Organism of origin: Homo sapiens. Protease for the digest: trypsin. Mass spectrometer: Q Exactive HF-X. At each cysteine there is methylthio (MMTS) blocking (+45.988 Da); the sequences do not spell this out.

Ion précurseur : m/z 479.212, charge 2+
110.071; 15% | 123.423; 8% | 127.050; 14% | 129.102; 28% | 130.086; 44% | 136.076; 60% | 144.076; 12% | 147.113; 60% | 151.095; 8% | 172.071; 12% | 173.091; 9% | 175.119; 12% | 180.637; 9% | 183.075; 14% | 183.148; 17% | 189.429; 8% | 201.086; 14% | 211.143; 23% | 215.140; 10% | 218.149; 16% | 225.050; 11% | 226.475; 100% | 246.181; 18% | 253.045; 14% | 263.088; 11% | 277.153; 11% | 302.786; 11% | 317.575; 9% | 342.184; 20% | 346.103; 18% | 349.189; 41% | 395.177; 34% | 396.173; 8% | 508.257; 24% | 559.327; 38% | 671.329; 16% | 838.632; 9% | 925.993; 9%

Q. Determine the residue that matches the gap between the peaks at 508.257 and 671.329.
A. The match is tyrosine (Y): gap 163.072, residue mass 163.063.

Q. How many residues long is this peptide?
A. It contains 8 residues.

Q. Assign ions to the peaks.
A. 129.102 y1-H2O, 130.086 y1-NH3, 136.076 immonium Y, 144.076 a2, 147.113 y1, 172.071 b2, 246.181 y2, 395.177 y3, 508.257 y4, 671.329 y5

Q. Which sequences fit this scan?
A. NGDYLCVK
Est. probability: 0.99
Close rivals: none close

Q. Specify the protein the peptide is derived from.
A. Eukaryotic translation initiation factor 3 subunit B (EIF3B, P55884), residues 522 to 529.